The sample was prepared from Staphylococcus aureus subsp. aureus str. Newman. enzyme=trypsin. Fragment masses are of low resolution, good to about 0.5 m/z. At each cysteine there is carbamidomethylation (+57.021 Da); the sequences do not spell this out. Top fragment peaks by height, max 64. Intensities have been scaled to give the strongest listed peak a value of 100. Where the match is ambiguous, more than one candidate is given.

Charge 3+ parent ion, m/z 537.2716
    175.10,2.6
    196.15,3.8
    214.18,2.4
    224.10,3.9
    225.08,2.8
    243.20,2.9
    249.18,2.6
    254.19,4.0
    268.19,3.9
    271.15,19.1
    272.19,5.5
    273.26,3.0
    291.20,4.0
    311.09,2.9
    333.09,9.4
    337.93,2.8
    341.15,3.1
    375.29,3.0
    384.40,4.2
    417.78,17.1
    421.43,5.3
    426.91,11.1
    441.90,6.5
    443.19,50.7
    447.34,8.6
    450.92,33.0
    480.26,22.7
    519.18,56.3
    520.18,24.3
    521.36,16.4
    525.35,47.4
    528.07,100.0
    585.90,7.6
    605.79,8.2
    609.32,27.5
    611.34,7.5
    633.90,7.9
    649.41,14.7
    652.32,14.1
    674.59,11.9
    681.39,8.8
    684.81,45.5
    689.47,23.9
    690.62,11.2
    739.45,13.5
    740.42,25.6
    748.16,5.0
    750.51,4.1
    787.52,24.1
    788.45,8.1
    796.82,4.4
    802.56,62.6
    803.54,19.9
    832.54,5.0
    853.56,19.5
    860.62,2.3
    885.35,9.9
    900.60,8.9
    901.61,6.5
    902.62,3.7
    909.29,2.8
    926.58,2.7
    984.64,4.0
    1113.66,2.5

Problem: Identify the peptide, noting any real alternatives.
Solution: QIASNDKLMEFGTR [99%]

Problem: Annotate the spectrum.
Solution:
175.10 → y1
214.18 → a2
224.10 → b2-18
333.09 → y3
480.26 → y4
605.79 → y10^2+
609.32 → y5
611.34 → b6-18
649.41 → y11^2+
684.81 → y12^2+
739.45 → b7-18
740.42 → y6
853.56 → y7

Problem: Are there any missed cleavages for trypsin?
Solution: The missed-cleavage count is 1, with no cut after K7.

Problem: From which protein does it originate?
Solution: Nicotinate phosphoribosyltransferase (nadC, A0A0H3K9A0), residues 148 to 161.

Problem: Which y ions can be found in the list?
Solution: y1, y3, y4, y5, y6, y7, y10, y11 and y12.